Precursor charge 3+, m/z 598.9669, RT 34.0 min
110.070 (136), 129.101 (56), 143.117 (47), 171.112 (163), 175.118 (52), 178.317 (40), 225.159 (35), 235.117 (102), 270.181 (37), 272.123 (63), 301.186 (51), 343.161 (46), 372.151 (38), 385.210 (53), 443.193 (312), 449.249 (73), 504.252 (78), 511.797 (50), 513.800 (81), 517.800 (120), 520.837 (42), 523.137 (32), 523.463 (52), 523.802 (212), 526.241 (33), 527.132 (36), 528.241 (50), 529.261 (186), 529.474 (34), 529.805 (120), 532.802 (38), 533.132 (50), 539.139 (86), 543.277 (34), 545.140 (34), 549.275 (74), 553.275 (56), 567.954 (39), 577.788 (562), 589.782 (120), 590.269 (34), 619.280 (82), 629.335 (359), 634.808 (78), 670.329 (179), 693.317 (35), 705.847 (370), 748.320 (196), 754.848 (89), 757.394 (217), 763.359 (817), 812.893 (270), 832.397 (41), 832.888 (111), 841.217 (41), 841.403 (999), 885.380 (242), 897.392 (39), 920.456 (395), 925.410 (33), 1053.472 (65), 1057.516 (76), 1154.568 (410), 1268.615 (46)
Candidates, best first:
1. IGVDAANPHYQPASQAR (prob. 99%)
Elemental formula: C77H119N25O25; Theoretical neutral mass: 1793.8809 Da; Mass error: -1.1 ppm; Bond coverage: 12 of 16; Precursor neutral mass: 1793.879 Da; Order not fixed by the main ion series: P12-A16
Fragment ions: y(16)++ 841.403; y(14)++ 763.359; y(10)++ 577.788; y(10) 1154.568; y(8) 920.456; y(13)++ 705.847; y(6) 629.335; y(15)++ 812.893; y(7) 757.394; y(9)++ 529.261; y(12)++ 670.329; b(2) 171.112; imm. H 110.070; y(16)-NH3++ 832.888; internal PH 235.117; y(14)-NH3++ 754.848; y(11)++ 634.808; y(9) 1057.516; internal GVD 272.123; b(4) 385.210; y(1) 175.118; a(2) 143.117; y(11) 1268.615; internal GVDA 343.161; y(16)-H2O++ 832.397; internal DAAN 372.151; b(3) 270.181; internal PHYQ 526.241

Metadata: Species in the dataset: Yarrowia lipolytica and Rhodotorula toruloides. Conditions of this sample: strain: IFO0880; material: cells; method: label-free data-dependent acquisition, Orbitrap Fusion Lumos. The peptides come from proteins digested with trypsin. Dissociation method: HCD.